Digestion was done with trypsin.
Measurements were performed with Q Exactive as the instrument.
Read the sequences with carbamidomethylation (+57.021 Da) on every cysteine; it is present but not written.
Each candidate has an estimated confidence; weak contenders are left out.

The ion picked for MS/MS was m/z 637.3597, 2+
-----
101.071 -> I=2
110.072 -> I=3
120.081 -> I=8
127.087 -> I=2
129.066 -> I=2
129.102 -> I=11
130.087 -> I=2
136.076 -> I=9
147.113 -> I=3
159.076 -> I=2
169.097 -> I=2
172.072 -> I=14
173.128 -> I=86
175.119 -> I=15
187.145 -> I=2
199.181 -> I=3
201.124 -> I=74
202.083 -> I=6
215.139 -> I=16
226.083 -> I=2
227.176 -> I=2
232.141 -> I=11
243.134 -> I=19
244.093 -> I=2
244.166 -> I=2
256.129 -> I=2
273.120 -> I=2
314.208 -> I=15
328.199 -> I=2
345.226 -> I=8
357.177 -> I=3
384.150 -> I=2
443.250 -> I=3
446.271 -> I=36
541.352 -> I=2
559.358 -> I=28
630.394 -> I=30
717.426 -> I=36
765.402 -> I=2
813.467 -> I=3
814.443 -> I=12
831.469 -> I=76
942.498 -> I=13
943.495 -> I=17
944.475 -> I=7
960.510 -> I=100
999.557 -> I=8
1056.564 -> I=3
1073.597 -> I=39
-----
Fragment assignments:
ion	m/z
y1	175.119
y2	232.141
y3	345.226
y4	446.271
y5	559.358
y6	630.394
y7	717.426
y8	831.469
y9	960.510
y10	1073.597
b2	201.124
b3	314.208
b4	443.250
y3-NH3	328.199
y5-H2O	541.352
y8-NH3	814.443
y9-H2O	942.498
y10-NH3	1056.564
a2	173.128
internal-SA	159.076
internal-IT-CO	187.145
internal-LL-CO	199.181
internal-NS	202.083
internal-IT	215.139
internal-EN-H2O	226.083
internal-LL	227.176
internal-LE	243.134
internal-EN	244.093
internal-NSA	273.120
internal-LEN	357.177
Proposed peptide: SLLENSAITLGR, 0.99
Mods: none
Elemental formula: C54H96N16O19
Calculated mass: 1272.7038 Da
Mass error: +0.8 ppm
Intensity explained: 87%
Bonds covered: 10 of 11
Order not shown by the fragments: S1-L2